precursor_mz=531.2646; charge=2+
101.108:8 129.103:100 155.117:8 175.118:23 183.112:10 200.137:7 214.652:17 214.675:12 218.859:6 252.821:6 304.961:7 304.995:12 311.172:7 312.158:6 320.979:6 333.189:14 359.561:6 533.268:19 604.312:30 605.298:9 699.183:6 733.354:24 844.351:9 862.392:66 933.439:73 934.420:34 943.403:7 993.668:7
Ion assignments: 933.439 y9 | 862.392 y8 | 604.312 y6 | 733.354 y7 | 175.118 y1 | 533.268 y5 | 333.189 y3 | 183.112 b2-NH3 | 101.108 a1 | 200.137 b2 | 311.172 b3-H2O | 312.158 b3-NH3
Candidate sequences: {"KAEEAAESAR": "confident, 99%"}
Elemental formula: C42H72N14O18; Mass error: -0.2 ppm; Bond coverage: 7 of 9; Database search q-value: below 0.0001; Order taken from the database: A6-E7, S8-A9

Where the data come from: Organism of origin: Mycobacterium tuberculosis. The sample: material: cells; medium: Middlebrook 7H9 with OADC; extract: whole-cell lysate, in-gel trypsin digest. Protein cleavage by trypsin. Instrument | Q Exactive.